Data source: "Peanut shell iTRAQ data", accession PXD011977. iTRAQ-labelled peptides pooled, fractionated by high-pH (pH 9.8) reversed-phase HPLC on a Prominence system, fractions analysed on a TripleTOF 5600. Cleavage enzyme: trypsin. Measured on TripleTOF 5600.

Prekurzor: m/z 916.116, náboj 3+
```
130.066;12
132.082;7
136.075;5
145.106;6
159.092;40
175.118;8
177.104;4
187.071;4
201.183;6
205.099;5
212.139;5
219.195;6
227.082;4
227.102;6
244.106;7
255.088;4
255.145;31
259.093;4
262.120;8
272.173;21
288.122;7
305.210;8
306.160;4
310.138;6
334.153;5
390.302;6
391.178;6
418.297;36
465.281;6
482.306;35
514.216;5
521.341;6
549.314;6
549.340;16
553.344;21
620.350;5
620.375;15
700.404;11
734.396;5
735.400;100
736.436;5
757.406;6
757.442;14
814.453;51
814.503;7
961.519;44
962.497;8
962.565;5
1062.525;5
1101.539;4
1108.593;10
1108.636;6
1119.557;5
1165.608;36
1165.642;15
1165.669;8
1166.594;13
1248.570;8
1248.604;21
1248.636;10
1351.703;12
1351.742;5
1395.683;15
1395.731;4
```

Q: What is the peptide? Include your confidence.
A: [+304.2054]-LMADPETGEFWGFFGGFAPLPR, 0.99

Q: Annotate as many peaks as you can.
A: immonium W at 159.092 | y1 at 175.118 | internal AD at 187.071 | internal PE at 227.102 | internal WG at 244.106 | y2-NH3 at 255.145 | internal FGG at 262.120 | y2 at 272.173 | intact tag at 305.210 | internal FW-CO at 306.160 | internal FW at 334.153 | a1 at 390.302 | internal FWG at 391.178 | b1 at 418.297 | y4-NH3 at 465.281 | y4 at 482.306 | internal PETGE at 514.216 | a2 at 521.341 | b2 at 549.340 | y5 at 553.344 | b3 at 620.375 | y6 at 700.404 | b4 at 735.400 | y7 at 757.442 | y8 at 814.453 | y9 at 961.519 | b7 at 1062.525 | b8-H2O at 1101.539 | y10 at 1108.593 | b8 at 1119.557 | y11 at 1165.608 | b9 at 1248.604 | y12 at 1351.703 | b10 at 1395.683

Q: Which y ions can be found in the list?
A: y1, y2, y4, y5, y6, y7, y8, y9, y10, y11 and y12.